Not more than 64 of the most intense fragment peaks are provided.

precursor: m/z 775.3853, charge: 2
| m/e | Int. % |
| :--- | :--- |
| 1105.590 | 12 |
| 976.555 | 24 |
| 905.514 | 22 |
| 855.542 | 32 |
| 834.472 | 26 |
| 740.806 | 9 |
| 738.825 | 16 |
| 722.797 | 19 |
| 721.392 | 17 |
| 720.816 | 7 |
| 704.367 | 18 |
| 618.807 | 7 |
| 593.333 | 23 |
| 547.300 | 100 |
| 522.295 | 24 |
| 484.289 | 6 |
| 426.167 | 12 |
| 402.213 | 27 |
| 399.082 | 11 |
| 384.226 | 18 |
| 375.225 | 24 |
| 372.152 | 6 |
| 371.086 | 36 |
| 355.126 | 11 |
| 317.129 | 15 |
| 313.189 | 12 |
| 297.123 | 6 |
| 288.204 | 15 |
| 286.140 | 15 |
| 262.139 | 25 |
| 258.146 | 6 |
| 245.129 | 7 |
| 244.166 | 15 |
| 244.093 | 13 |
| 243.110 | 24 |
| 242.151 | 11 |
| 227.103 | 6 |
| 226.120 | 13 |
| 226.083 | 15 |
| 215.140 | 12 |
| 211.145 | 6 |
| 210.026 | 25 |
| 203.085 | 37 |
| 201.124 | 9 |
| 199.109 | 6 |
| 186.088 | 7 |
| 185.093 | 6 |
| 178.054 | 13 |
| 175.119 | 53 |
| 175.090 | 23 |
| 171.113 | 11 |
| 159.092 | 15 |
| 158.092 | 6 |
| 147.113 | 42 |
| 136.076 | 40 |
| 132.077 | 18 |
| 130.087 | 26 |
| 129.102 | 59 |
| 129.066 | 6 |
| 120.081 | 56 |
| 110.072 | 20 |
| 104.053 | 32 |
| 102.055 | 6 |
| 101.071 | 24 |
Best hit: MANQEAAIQAFLDK, 99%
Elemental formula: C67H108N18O22S
Explained intensity: 45%
Cleavages seen: 12 of 13
Measured neutral mass: 1548.756 Da
Order not fixed by the main ion series: M1-A2
Ions assigned: imm Q (101.071), imm E (102.055), imm M (104.053), imm F (120.081), y1-H2O (129.102), y1-NH3 (130.087), y1 (147.113), a2 (175.090), b2 (203.085), y2 (262.139), int AIQ (313.189), b3 (317.129), int NQE (372.152), y3 (375.225), int AAIQ (384.226), y4 (522.295), y5 (593.333), y6-NH3 (704.367), y6 (721.392), y7 (834.472), y8 (905.514), y9 (976.555), y10 (1105.590)

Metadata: This one is from Homo sapiens. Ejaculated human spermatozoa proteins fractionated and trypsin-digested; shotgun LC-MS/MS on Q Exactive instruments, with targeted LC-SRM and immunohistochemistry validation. Experimental condition: material: ejaculated spermatozoa. Fragmented using HCD.